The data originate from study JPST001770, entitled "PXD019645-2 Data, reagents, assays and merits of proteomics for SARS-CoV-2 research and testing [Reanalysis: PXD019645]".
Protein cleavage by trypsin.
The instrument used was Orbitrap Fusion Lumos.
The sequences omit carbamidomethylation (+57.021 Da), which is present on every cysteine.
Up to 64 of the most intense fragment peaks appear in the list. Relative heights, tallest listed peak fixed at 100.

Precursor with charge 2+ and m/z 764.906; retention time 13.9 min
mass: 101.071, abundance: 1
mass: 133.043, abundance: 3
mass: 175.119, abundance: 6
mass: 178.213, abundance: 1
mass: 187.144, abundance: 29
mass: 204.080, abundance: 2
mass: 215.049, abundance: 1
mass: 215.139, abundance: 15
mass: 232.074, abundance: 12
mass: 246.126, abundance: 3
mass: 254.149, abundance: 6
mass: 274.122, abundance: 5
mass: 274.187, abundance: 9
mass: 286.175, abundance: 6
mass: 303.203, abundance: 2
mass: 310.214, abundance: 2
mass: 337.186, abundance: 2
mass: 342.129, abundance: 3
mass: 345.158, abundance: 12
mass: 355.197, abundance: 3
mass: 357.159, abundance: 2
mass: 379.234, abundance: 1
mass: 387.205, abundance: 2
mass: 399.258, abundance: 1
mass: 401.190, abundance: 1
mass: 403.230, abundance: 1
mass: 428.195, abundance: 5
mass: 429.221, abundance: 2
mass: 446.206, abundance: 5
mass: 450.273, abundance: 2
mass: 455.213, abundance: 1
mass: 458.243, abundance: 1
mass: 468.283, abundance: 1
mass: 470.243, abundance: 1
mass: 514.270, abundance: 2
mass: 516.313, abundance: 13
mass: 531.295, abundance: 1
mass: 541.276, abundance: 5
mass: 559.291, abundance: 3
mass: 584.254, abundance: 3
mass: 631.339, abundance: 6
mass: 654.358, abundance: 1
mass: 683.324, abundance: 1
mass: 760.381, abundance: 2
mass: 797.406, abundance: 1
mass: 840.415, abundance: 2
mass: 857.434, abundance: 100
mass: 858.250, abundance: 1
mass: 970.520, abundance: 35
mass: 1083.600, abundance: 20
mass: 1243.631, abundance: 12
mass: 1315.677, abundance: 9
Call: TIACLLPEDLEVR
How sure: very strong, 99%
Lower-ranked matches: none
Modifications: only the fixed ones | Theoretical neutral mass: 1527.7967 Da | Bond coverage: 11 of 12 | Measured neutral mass: 1527.797 Da | Residues whose order the peaks leave open: T1-I2
Fragment matches:
mz,ion
133.043,imm(C(cam))
175.119,y1
187.144,a2
204.080,internal AC-CO
215.139,b2
232.074,internal AC
246.126,internal CL-CO
274.122,internal CL
274.187,y2
286.175,b3
342.129,internal PED
345.158,internal IAC
387.205,internal CLL
403.230,y3
428.195,b4-H2O
429.221,y7^2
446.206,b4
455.213,internal LPED
458.243,internal IACL
516.313,y4
531.295,a5
541.276,b5-H2O
559.291,b5
584.254,internal PEDLE
631.339,y5
654.358,b6-H2O
683.324,internal PEDLEV
760.381,y6
840.415,y7-NH3
857.434,y7
970.520,y8
1083.600,y9
1243.631,y10